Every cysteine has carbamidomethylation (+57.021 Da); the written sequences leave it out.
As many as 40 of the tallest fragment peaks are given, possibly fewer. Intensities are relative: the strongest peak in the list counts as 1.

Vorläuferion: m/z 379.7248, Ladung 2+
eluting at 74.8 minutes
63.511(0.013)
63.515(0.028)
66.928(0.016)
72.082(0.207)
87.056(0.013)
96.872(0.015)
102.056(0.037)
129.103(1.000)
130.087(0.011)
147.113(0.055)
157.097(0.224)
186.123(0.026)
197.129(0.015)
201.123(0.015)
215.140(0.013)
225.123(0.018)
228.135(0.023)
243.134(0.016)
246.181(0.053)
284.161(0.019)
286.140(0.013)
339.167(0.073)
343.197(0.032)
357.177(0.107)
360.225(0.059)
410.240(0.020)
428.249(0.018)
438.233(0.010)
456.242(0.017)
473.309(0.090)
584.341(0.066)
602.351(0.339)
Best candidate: GVELNVK
How sure: 0.99
PTMs: none
Chemical formula: C33H59N9O11
Monoisotopic mass: 757.4334 Da
Precursor error: +2.2 ppm
Intensity explained: 93%
Cleavages seen: 5 of 6
Order not shown by the fragments: G1-V2
Peak annotations: a2 = 129.103, y5 = 602.351, b2 = 157.097, immonium V = 72.082, int(ELN) = 357.177, y4 = 473.309, int(ELN-H2O) = 339.167, y5-H2O = 584.341, y3 = 360.225, y1 = 147.113, y2 = 246.181, immonium E = 102.056, y3-NH3 = 343.197, int(LN) = 228.135, int(EL-H2O) = 225.123, int(VELN) = 456.242, int(EL) = 243.134, int(EL-CO) = 215.140, immonium N = 87.056, b3 = 286.140, y1-NH3 = 130.087

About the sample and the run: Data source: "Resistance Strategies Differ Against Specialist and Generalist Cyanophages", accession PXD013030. Experimental condition: organism: Synechococcus; treatment: cyanophage infection. Proteins were proteolysed with trypsin. Instrument used: Q Exactive. Fragmentation used: HCD.